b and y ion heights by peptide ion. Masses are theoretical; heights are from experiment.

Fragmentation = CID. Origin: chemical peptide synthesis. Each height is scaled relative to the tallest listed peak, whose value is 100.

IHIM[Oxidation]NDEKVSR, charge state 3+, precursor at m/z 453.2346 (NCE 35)
175.119 1 y1
181.113 1 y3²⁺
182.621 1 b3²⁺
245.161 3 y4²⁺
251.150 27 b2
256.138 1 b4²⁺
262.151 5 y2
309.682 18 y5²⁺
313.160 1 b5²⁺
361.219 12 y3
364.234 5 b3
367.196 1 y6²⁺
370.673 1 b6²⁺
424.217 1 y7²⁺
435.195 1 b7²⁺
489.314 5 y4
497.735 10 y8²⁺
499.242 1 b8²⁺
511.270 1 b4
548.776 1 b9²⁺
554.277 100 y9²⁺
592.292 1 b10²⁺
618.357 2 y5
622.806 9 y10²⁺
625.313 1 b5
733.384 1 y6
740.340 15 b6
847.427 2 y7
869.382 2 b7
994.462 1 y8
997.477 1 b8
1096.546 1 b9
1107.546 1 y9

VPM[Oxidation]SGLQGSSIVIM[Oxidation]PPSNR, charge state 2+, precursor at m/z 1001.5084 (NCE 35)
289.162 1 y2
344.164 1 b3
376.194 1 y3
431.196 1 b4
473.247 2 y4
488.217 2 b5
565.305 1 y10²⁺
570.299 100 y5
601.301 3 b6
608.821 1 y11²⁺
637.332 2 y12²⁺
701.361 3 y13²⁺
717.335 40 y6
729.360 9 b7
757.903 1 y14²⁺
786.381 3 b8
786.414 3 y15²⁺
829.930 5 y16²⁺
830.419 22 y7
873.413 5 b9
903.448 2 y17²⁺
929.487 26 y8
951.974 17 y18²⁺
960.445 13 b10
1042.571 7 y9
1073.530 11 b11
1129.603 10 y10
1172.598 11 b12
1216.635 6 y11
1273.657 23 y12
1285.682 20 b13
1401.715 10 y13
1432.717 42 b14
1514.800 2 y14
1529.770 1 b15
1571.821 3 y15
1626.823 1 b16
1658.853 4 y16
1805.888 1 y17
1827.898 1 b18

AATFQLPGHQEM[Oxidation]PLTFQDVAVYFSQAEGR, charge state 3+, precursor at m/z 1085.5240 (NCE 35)
361.183 3 y3
391.198 2 b4
397.693 1 y7²⁺
432.220 7 y4
462.240 1 b9²⁺
479.225 1 y8²⁺
519.256 2 b5
526.270 5 b10²⁺
528.759 3 y9²⁺
560.279 6 y5
564.278 2 y10²⁺
590.791 2 b11²⁺
613.812 4 y11²⁺
632.340 6 b6
647.311 12 y6
664.309 4 b12²⁺
671.325 5 y12²⁺
712.835 4 b13²⁺
729.393 4 b7
735.355 8 y13²⁺
769.377 8 b14²⁺
794.379 29 y7
808.889 4 y14²⁺
819.901 8 b15²⁺
859.413 3 y15²⁺
893.435 9 b16²⁺
915.955 6 y16²⁺
923.473 9 b9
957.442 100 y8
957.464 100 b17²⁺
964.481 22 y17²⁺
1037.999 9 y18²⁺
1051.532 7 b10
1056.511 40 y9
1064.512 47 b19²⁺
1100.031 9 b20²⁺
1102.520 4 y19²⁺
1127.548 40 y10
1149.565 45 b21²⁺
1166.549 10 y20²⁺
1180.575 11 b11
1226.616 14 y11
1231.096 21 b22²⁺
1235.079 4 y21²⁺
1263.589 6 y22²⁺
1304.631 14 b23²⁺
1327.610 18 b12
1341.643 17 y12
1368.658 11 y24²⁺
1412.176 9 b25²⁺
1424.663 5 b13
1432.687 9 y25²⁺
1447.695 8 b26²⁺
1469.702 9 y13
1506.221 44 y26²⁺
1537.747 8 b14
1592.264 1 y28²⁺
1616.770 7 y14
1638.794 4 b15
1717.818 3 y15
1785.863 2 b16
1830.902 1 y16
1913.921 2 b17
1927.955 1 y17

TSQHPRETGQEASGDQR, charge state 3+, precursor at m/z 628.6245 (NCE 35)
227.606 1 b4²⁺
238.117 1 y4²⁺
303.178 64 y2
317.146 1 b3
317.151 1 y6²⁺
418.204 5 y3
418.704 2 b7²⁺
445.702 2 y8²⁺
454.204 31 b4
474.212 1 y9²⁺
475.226 8 y4
497.739 3 b9²⁺
524.736 1 y10²⁺
561.768 23 b10²⁺
562.258 23 y5
633.295 4 y6
661.808 30 b12²⁺
667.308 1 y12²⁺
707.358 5 b6
715.835 94 y13²⁺
762.338 14 y7
784.364 32 y14²⁺
791.348 100 b15²⁺
836.401 3 b7
848.393 5 y15²⁺
855.377 1 b16²⁺
937.449 1 b8
947.418 2 y9
994.470 2 b9
1122.529 1 b10
1251.571 1 b11

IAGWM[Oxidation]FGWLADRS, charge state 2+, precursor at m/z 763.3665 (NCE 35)
242.150 2 b3
262.151 14 y2
374.193 1 y6²⁺
377.178 27 y3
428.229 9 b4
448.215 63 y4
476.238 1 y8²⁺
549.755 12 y9²⁺
561.299 79 y5
575.265 15 b5
642.795 23 y10²⁺
671.306 26 y11²⁺
706.824 44 y12²⁺
710.845 35 b12²⁺
722.333 23 b6
747.378 30 y6
779.354 7 b7
804.400 86 y7
951.468 100 y8
965.434 38 b8
1078.518 27 b9
1098.504 70 y9
1149.555 16 b10
1264.582 9 b11
1284.583 5 y10
1341.604 28 y11
1412.642 3 y12

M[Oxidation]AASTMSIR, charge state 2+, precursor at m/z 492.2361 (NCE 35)
175.119 4 y1
219.080 44 b2
288.203 6 y2
290.117 28 b3
375.235 16 y3
377.149 9 b4
383.200 1 y7²⁺
418.718 1 y8²⁺
478.197 3 b5
506.276 17 y4
607.323 26 y5
609.237 3 b6
694.355 100 y6
696.269 3 b7
765.392 70 y7
809.353 1 b8
836.429 7 y8